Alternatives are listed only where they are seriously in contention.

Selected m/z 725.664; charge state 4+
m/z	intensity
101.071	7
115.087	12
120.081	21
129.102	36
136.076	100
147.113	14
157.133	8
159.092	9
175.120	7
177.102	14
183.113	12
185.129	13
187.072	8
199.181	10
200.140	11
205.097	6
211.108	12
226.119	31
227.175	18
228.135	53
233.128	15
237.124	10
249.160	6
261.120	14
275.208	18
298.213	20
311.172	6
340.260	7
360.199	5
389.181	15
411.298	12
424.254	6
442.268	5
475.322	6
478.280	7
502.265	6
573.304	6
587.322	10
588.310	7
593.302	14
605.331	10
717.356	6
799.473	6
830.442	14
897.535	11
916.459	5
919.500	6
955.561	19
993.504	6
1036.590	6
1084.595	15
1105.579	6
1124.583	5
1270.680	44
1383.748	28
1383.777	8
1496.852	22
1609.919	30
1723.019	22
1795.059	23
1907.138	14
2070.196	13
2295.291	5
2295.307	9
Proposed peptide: LNITYPQYLALLLLWEHETLTVKK
How sure: 99%
Calculated monoisotopic mass: 2898.6259 Da; Share of listed intensity explained: 74%; Backbone bonds with an ion: 16 of 23; From protein: Organic hydroperoxide resistance transcriptional regulator (ohrR, O34777); Position in protein: 36-59; Protein's organism: Bacillus subtilis; Measured neutral mass: 2898.627 Da
Matched peaks: immonium Q = 101.071, y1-H2O = 129.102, immonium Y = 136.076, y1 = 147.113, internal LA-CO = 157.133, immonium W = 159.092, internal LA = 185.129, internal LL-CO = 199.181, a2 = 200.140, b2-NH3 = 211.108, internal PQ = 226.119, internal LL = 227.175, b2 = 228.135, y2 = 275.208, internal LAL = 298.213, internal LLL = 340.260, internal YPQ = 389.181, internal LALL = 411.298, b4-H2O = 424.254, b4 = 442.268, y4 = 475.322, y8 2+ = 478.280, internal PQYL = 502.265, internal PQYLA = 573.304, b5-H2O = 587.322, b5-NH3 = 588.310, b5 = 605.331, b7 = 830.442, y15 2+ = 897.535, y8 = 955.561, b8 = 993.504, y9 = 1084.595, y10 = 1270.680, y11 = 1383.777, y12 = 1496.852, y13 = 1609.919, y14 = 1723.019, y16 = 1907.138, y17 = 2070.196, y19 = 2295.307

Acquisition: The sample derives from Bacillus subtilis subsp. subtilis str. 168. Conditions of this sample: strain: 168. Peptides were produced with trypsin as the protease. The mass spectrometer was Q Exactive.